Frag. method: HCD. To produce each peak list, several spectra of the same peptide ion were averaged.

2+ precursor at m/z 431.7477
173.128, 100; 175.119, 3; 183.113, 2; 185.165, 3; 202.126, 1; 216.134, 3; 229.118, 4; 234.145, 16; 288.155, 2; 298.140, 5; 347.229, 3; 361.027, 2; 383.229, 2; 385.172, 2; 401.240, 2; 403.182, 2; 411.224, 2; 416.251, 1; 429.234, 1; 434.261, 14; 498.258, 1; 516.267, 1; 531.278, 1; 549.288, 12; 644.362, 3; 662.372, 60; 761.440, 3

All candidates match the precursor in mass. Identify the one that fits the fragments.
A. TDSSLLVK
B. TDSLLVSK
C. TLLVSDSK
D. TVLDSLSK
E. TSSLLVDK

D, i.e. TVLDSLSK.

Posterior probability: 99%
Annotated peaks:
- 173.128: a2
- 183.113: b2-H2O
- 216.134: y2-H2O
- 229.118: int LD
- 234.145: y2
- 288.155: int SLS
- 347.229: y3
- 401.240: a4
- 403.182: int DSLS
- 411.224: b4-H2O
- 416.251: y4-H2O
- 429.234: b4
- 434.261: y4
- 498.258: b5-H2O
- 516.267: b5
- 531.278: y5-H2O
- 549.288: y5
- 644.362: y6-H2O
- 662.372: y6
- 761.440: y7